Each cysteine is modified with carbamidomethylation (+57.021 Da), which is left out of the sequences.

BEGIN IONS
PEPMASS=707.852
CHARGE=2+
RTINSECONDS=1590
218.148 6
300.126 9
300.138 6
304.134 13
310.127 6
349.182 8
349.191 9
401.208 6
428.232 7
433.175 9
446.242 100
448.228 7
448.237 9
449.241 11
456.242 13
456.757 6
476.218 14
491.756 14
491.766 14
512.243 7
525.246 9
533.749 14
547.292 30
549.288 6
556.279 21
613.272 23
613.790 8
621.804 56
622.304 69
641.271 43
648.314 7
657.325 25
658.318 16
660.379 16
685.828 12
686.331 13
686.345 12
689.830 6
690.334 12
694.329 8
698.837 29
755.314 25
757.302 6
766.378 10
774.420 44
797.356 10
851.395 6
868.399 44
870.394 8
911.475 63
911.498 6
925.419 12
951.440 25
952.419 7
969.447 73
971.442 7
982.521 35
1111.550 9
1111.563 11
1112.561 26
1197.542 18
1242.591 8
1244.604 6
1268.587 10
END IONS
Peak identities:
y_2+ +AK: 218.148
y_3+ +M: 349.191
y_4+ +P: 446.242
y_5+ +T: 547.292
y_6+ +I: 660.379
y_7+ +N: 774.420
y_8+ +H: 911.475
y_8++: 456.242
y_9+ +A: 982.521
y_9++: 491.756
y_10+ +E: 1111.563
y_10++: 556.279
y_11+ +M: 1242.591
y_11++: 621.804
y_12++ +A: 657.325
b_3+ +TAM: 304.134
b_4+ +E: 433.175
b_6+ +AH: 641.271
b_7+ +N: 755.314
b_8+ +I: 868.399
b_9+ +T: 969.447
b_10++ +P: 533.749
b_11+ +M: 1197.542
b_12+ +A: 1268.587
y_4-H2O+: 428.232
y_12-H2O++: 648.314
b_9-H2O+: 951.440
b_9-NH3+: 952.419
b_9-H2O++: 476.218
b_10-NH3++: 525.246
precursor-H2O++: 698.837
PMA internal: 300.138
y_11++ isotope: 622.304
Potential peptides:
1. TAMEAHNITPMAK (almost certain, 99%)
Modifications: none | Formula: C59H99N17O19S2 | Theoretical neutral mass: 1413.6745 Da | Share of listed intensity explained: 74% | Species: Candidatus Lokiarchaeum | Measured neutral mass: 1413.689 Da

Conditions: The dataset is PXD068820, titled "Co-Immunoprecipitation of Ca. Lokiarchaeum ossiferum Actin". The sample material stems from Candidatus Lokiarchaeum ossiferum. Mild formaldehyde crosslinking, detergent lysis, anti-Lokiactin or IgG magnetic-bead IP; on-bead LysC/trypsin digestion, C18 StageTips; nanoLC (Aurora C18, 60 min gradient) on timsTOF HT in DDA-PASEF mode; FragPipe label-free quantification. Experimental condition: material: formaldehyde-crosslinked cell lysate; treatment: anti-Lokiactin antibody pull-down; extract: immunoprecipitation, on-bead digest. Protease: trypsin. The peptides were measured on timsTOF HT.